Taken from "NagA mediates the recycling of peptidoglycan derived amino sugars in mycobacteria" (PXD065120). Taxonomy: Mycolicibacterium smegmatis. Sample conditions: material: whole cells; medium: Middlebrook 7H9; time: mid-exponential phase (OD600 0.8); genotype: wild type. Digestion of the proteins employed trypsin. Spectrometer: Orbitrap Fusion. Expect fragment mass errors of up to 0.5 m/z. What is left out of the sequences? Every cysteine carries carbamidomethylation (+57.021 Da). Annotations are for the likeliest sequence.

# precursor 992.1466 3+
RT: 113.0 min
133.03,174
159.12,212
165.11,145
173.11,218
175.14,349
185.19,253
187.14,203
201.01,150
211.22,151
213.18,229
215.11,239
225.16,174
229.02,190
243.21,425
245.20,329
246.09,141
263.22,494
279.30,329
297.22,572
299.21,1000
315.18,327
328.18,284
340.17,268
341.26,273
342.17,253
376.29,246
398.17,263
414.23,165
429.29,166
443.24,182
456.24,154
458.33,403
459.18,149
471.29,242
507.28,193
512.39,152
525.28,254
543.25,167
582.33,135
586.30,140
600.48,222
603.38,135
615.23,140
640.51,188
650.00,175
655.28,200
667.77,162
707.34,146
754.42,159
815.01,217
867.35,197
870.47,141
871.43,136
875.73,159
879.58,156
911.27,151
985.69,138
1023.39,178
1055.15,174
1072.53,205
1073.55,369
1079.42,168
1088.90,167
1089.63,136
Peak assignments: {"159.12": "immonium W", "175.14": "y1", "215.11": "a2", "225.16": "b2-H2O", "243.21": "b2", "443.24": "a4", "458.33": "y3", "459.18": "y3 isotope", "471.29": "b4", "586.30": "y4 or y9++", "754.42": "b7", "870.47": "y6", "875.73": "y15++", "911.27": "y16++", "1072.53": "y8"}
Proposed peptide: ELVELAVLAESAGM(+15.99)DSATVSDHFQPWR (high)
Mods: oxidation on M14 | Molecular formula: C130H200N34O44S | Calculated monoisotopic mass: 2973.4178 Da | Precursor error: +0.0 ppm | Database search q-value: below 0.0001 | Species: Mycolicibacterium smegmatis